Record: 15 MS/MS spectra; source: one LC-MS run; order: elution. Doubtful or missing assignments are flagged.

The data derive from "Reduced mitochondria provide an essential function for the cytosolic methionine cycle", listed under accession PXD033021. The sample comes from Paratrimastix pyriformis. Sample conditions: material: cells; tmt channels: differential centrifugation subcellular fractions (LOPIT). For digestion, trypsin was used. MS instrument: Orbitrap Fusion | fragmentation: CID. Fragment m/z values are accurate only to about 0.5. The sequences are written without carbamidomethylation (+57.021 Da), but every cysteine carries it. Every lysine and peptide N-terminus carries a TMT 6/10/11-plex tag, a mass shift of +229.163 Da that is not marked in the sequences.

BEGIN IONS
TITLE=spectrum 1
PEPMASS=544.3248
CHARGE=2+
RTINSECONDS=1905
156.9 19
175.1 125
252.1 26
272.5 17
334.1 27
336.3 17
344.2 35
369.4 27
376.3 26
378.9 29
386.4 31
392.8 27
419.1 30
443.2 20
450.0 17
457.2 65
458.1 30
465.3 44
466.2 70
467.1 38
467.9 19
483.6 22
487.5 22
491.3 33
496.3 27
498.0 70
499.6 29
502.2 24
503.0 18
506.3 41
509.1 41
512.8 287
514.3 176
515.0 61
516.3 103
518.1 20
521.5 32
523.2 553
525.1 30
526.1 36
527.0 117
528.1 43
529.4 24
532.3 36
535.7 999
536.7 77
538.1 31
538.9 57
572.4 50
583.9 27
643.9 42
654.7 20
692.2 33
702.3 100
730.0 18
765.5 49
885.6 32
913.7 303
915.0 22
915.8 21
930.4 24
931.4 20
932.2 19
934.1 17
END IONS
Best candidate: unassigned
Precursor neutral mass: 1086.635 Da

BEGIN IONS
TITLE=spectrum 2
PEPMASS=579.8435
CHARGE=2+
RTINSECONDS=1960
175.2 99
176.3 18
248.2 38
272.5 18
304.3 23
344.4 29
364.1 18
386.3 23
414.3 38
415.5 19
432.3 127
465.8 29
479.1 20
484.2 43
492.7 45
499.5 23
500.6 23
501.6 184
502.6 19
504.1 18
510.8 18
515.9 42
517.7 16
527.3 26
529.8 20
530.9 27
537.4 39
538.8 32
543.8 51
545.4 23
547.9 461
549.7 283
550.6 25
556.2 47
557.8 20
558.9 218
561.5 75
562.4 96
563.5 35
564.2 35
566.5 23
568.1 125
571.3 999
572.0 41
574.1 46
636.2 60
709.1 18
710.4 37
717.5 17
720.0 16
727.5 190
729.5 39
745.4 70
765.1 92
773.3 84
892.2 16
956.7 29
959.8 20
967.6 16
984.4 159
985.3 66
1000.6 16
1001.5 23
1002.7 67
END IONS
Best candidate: RIVEQER (moderate)
Precursor neutral mass: 1157.672 Da
Peak assignments:
175.2: y1
304.3: y2
432.3: y3
773.3: y6
386.3: b1
499.5: b2
727.5: b4
984.4: b6
414.3: y3-H2O
710.4: b4-NH3
956.7: a6
571.3: precursor-H2O++
985.3: b6 iso1

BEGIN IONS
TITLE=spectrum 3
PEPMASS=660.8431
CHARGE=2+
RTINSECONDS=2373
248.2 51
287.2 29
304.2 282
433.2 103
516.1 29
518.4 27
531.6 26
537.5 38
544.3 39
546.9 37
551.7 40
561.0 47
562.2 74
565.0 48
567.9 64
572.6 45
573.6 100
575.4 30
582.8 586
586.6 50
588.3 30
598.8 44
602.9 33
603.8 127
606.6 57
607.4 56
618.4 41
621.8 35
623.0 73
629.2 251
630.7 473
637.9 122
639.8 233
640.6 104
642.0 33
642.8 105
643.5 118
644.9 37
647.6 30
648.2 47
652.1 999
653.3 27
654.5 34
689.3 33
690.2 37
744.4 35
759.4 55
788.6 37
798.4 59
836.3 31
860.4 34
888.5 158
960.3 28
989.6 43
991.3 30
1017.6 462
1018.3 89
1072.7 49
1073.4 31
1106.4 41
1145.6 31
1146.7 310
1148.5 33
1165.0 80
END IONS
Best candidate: MIREEEER (low)
Precursor neutral mass: 1319.672 Da
Peak assignments:
304.2: y2
433.2: y3
562.2: y4
630.7: b3
759.4: b4
888.5: b5
1017.6: b6
1146.7: b7
287.2: y2-NH3
544.3: y4-H2O
989.6: a6
652.1: precursor-H2O++

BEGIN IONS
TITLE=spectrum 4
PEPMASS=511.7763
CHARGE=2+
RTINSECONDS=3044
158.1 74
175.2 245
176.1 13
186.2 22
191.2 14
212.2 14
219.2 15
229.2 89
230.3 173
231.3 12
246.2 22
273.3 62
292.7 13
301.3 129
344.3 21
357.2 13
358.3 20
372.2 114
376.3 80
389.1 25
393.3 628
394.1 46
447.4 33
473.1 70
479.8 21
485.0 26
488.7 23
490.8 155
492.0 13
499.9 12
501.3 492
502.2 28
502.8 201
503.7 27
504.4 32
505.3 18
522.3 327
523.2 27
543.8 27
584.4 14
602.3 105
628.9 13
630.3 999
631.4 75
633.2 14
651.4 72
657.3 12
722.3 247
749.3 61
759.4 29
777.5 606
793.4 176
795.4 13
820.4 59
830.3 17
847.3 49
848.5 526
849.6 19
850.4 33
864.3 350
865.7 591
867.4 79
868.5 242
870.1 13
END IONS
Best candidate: AAEEFAR (high)
Theoretical neutral mass: 1021.5395 Da
Backbone bonds with an ion: 6 of 6
Precursor neutral mass: 1021.538 Da
Peak assignments:
175.2: y1
246.2: y2
393.3: y3
522.3: y4
651.4: y5
722.3: y6
301.3: b1
372.2: b2
501.3: b3
630.3: b4
777.5: b5
848.5: b6
158.1: y1-NH3
229.2: y2-NH3
376.3: y3-NH3
504.4: y4-H2O
759.4: b5-H2O
273.3: a1
344.3: a2
602.3: a4
820.4: a6
502.8: precursor-H2O++
394.1: y3 iso1
502.2: b3 iso1
523.2: y4 iso1
631.4: b4 iso1
849.6: b6 iso1

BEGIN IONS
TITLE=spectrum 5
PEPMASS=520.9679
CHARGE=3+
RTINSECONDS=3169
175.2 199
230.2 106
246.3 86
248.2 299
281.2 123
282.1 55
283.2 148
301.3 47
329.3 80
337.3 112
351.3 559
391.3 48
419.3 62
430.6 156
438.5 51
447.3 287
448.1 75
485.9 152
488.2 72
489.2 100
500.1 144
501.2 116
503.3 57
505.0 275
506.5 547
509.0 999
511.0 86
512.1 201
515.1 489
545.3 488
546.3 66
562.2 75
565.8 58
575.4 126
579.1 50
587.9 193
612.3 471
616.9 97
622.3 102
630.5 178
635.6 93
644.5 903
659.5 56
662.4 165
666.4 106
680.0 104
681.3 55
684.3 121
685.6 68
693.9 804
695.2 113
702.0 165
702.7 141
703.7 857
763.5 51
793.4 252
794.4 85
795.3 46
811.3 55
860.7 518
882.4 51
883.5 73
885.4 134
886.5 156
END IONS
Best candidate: VTDRPTSSTLVR (very high)
Theoretical neutral mass: 1559.8834 Da
Backbone bonds with an ion: 10 of 11
Precursor neutral mass: 1559.882 Da
Peak assignments:
175.2: y1
488.2: y4
575.4: y5
662.4: y6
763.5: y7
860.7: y8
509.0: y9++
616.9: y11++
329.3: b1
545.3: b3
351.3: b4++
587.9: b9++
644.5: b10++
693.9: b11++
635.6: b10-H2O++
301.3: a1
515.1: precursor-H2O+++
546.3: b3 iso1

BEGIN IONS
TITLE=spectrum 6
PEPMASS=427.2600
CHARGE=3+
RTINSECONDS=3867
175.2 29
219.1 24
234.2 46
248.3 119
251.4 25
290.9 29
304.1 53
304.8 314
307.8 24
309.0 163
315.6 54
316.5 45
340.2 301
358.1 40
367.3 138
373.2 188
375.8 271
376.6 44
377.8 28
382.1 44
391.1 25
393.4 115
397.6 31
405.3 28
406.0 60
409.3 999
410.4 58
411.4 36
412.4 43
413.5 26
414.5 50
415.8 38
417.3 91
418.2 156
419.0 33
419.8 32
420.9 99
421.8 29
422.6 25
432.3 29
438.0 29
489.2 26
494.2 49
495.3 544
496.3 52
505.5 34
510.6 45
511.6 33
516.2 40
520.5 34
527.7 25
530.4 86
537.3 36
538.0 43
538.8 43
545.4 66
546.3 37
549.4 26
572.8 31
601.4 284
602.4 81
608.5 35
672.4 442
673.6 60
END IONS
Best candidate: QHIAAILER (high)
Theoretical neutral mass: 1278.7611 Da
Backbone bonds with an ion: 7 of 8
Precursor neutral mass: 1278.758 Da
Peak assignments:
175.2: y1
304.1: y2
417.3: y3
530.4: y4
601.4: y5
672.4: y6
393.4: y7++
495.3: b2
248.3: b2++
608.5: b3
304.8: b3++
340.2: b4++
375.8: b5++
496.3: b2 iso1
602.4: y5 iso1
673.6: y6 iso1

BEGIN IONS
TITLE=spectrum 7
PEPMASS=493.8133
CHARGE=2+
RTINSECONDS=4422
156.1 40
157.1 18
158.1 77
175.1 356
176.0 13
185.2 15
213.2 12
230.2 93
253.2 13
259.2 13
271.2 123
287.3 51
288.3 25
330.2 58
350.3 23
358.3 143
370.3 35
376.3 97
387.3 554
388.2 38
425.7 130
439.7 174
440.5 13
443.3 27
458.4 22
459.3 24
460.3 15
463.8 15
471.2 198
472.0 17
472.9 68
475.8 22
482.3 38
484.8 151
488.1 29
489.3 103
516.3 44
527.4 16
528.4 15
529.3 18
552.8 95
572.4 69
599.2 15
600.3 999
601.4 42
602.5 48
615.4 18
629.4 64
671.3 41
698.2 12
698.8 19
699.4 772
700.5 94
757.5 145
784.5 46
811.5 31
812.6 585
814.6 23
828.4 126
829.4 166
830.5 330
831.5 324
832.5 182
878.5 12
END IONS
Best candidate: GAIEVLR (high)
Theoretical neutral mass: 985.6123 Da
Backbone bonds with an ion: 6 of 6
Precursor neutral mass: 985.612 Da
Peak assignments:
175.1: y1
387.3: y3
516.3: y4
629.4: y5
700.5: y6
287.3: b1
358.3: b2
471.2: b3
600.3: b4
699.4: b5
812.6: b6
158.1: y1-NH3
271.2: y2-NH3
370.3: y3-NH3
330.2: a2
443.3: a3
572.4: a4
784.5: a6
484.8: precursor-H2O++
388.2: y3 iso1
472.0: b3 iso1
601.4: b4 iso1

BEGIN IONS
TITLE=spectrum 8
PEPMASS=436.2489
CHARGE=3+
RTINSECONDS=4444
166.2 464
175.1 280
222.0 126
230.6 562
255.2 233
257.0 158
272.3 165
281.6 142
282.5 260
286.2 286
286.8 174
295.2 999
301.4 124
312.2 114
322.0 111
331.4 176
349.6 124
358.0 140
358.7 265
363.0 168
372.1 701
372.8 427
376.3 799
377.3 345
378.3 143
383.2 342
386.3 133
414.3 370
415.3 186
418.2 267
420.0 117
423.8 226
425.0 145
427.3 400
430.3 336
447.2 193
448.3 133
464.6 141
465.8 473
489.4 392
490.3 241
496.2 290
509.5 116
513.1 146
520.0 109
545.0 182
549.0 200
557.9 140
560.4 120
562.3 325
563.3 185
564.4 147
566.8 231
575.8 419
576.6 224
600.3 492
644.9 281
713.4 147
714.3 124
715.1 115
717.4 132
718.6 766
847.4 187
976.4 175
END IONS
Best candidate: FLLDEERR (moderate)
Precursor neutral mass: 1305.725 Da
Peak assignments:
175.1: y1
331.4: y2
166.2: y2++
295.2: y4++
465.8: y7++
718.6: b4
847.4: b5
976.4: b6
566.8: b7++
430.3: precursor-H2O+++

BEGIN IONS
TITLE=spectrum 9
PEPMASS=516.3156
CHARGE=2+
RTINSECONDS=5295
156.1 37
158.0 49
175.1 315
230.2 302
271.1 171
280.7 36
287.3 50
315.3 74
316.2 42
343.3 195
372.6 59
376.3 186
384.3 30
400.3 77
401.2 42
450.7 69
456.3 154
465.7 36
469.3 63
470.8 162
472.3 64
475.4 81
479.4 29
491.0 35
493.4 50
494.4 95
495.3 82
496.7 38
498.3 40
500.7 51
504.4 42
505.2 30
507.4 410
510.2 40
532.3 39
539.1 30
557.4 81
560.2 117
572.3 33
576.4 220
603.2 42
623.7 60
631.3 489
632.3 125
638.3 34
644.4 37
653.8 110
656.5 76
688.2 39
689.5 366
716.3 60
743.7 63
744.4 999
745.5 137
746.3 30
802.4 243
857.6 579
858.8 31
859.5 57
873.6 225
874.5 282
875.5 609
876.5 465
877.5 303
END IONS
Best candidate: GLCALIR (high)
Theoretical neutral mass: 1030.6160 Da
Backbone bonds with an ion: 6 of 6
Precursor neutral mass: 1030.617 Da
Peak assignments:
175.1: y1
401.2: y3
472.3: y4
632.3: y5
745.5: y6
287.3: b1
400.3: b2
560.2: b3
631.3: b4
744.4: b5
857.6: b6
158.0: y1-NH3
271.1: y2-NH3
384.3: y3-NH3
532.3: a3
507.4: precursor-H2O++
746.3: y6 iso1

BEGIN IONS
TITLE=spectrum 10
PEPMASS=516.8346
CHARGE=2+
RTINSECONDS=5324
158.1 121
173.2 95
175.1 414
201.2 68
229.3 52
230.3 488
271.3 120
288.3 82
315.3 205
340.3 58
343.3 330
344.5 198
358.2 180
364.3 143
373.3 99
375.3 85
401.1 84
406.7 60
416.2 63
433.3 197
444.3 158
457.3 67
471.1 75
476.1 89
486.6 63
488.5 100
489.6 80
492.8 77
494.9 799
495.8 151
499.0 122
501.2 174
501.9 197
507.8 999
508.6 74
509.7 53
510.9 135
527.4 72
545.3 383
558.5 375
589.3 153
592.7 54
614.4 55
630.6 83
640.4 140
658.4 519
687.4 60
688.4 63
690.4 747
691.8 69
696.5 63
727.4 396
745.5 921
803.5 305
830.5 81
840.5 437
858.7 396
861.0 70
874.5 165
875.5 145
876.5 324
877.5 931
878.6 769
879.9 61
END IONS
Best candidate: LTTISLR (high)
Theoretical neutral mass: 1031.6542 Da
Backbone bonds with an ion: 6 of 6
Precursor neutral mass: 1031.655 Da
Peak assignments:
175.1: y1
288.3: y2
375.3: y3
488.5: y4
589.3: y5
690.4: y6
343.3: b1
444.3: b2
545.3: b3
658.4: b4
745.5: b5
858.7: b6
158.1: y1-NH3
358.2: y3-NH3
527.4: b3-H2O
640.4: b4-H2O
727.4: b5-H2O
840.5: b6-H2O
315.3: a1
416.2: a2
507.8: precursor-H2O++

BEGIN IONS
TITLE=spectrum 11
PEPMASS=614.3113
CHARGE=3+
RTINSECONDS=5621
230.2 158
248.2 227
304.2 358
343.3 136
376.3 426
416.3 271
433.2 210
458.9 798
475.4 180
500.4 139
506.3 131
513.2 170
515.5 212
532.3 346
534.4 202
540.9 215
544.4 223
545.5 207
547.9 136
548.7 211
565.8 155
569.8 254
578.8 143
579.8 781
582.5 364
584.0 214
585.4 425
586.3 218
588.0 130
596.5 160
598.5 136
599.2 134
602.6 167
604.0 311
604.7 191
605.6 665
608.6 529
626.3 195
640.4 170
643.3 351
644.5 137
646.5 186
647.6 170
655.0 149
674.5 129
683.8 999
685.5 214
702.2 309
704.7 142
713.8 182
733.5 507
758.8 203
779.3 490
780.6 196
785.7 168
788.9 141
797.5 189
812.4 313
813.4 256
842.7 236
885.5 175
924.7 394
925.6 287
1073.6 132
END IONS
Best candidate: ADEYAHLEGPWAPR (high)
Theoretical neutral mass: 1839.9107 Da
Backbone bonds with an ion: 9 of 13
Precursor neutral mass: 1839.912 Da
Peak assignments:
343.3: y3
626.3: y5
812.4: y7
532.3: y9++
433.2: y11+++
416.3: b2
779.3: b5
458.9: b6++
515.5: b7++
579.8: b8++
785.7: b12++
506.3: b7-H2O++

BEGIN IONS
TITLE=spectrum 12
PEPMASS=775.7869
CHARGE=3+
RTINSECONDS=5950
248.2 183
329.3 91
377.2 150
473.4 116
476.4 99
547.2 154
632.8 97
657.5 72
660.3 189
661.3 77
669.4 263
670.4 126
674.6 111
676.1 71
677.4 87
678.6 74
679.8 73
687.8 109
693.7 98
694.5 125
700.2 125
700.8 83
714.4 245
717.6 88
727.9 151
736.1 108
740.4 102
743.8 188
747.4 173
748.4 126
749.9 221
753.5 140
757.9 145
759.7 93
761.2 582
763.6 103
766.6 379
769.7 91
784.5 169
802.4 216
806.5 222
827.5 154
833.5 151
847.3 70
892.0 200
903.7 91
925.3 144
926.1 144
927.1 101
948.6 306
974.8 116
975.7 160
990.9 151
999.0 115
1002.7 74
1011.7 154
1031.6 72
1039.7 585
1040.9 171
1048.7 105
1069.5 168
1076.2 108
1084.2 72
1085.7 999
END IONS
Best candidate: unidentified
Precursor neutral mass: 2324.339 Da

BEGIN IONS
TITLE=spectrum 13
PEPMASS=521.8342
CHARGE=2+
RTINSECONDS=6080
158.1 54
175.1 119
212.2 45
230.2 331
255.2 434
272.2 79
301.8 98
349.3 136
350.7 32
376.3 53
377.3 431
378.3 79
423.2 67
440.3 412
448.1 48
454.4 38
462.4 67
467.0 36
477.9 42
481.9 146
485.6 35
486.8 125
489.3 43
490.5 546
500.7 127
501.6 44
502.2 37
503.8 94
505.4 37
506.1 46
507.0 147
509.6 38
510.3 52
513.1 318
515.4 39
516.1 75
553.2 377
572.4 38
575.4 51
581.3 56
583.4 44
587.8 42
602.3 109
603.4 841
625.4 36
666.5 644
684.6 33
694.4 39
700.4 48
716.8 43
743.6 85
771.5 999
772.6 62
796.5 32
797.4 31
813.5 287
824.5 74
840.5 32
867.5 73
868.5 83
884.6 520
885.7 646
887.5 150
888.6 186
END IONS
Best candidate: unidentified
Precursor neutral mass: 1041.654 Da

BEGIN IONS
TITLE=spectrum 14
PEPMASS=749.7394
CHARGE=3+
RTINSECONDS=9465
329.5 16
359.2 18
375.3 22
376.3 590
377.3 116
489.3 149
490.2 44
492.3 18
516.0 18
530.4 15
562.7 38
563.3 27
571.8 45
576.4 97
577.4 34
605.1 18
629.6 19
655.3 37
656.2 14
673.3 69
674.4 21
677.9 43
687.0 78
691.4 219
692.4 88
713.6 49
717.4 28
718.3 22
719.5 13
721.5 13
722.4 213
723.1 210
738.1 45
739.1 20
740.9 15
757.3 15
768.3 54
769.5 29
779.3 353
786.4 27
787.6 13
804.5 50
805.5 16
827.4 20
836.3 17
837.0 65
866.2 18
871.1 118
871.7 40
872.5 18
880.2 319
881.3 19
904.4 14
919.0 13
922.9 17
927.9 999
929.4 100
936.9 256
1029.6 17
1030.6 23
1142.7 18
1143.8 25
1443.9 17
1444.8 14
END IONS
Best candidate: VYYLCTLDDALDSIK (very high)
Theoretical neutral mass: 2246.1910 Da
Backbone bonds with an ion: 11 of 14
Precursor neutral mass: 2246.196 Da
Peak assignments:
376.3: y1
489.3: y2
576.4: y3
691.4: y4
804.5: y5
492.3: b2
655.3: b3
768.3: b4
1029.6: b6
571.8: b7++
687.0: b9++
722.4: b10++
779.3: b11++
880.2: b13++
936.9: b14++
786.4: y5-H2O
562.7: b7-H2O++
677.9: b9-H2O++
713.6: b10-H2O++
827.4: b12-H2O++
871.1: b13-H2O++
927.9: b14-H2O++
377.3: y1 iso1
490.2: y2 iso1
577.4: y3 iso1
656.2: b3 iso1
692.4: y4 iso1
769.5: b4 iso1
805.5: y5 iso1

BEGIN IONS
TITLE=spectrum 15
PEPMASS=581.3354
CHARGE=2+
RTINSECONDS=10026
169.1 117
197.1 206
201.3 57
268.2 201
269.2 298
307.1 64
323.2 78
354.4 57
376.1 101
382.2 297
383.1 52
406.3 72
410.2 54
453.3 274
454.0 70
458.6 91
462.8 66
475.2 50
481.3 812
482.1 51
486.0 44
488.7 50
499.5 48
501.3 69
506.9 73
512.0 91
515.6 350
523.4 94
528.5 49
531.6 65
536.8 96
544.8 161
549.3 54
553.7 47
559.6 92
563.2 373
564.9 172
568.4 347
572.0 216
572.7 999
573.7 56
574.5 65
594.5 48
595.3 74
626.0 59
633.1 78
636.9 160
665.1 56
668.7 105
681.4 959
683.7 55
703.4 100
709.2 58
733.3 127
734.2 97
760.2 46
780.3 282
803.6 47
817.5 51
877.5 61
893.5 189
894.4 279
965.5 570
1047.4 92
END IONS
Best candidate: unidentified
Precursor neutral mass: 1160.656 Da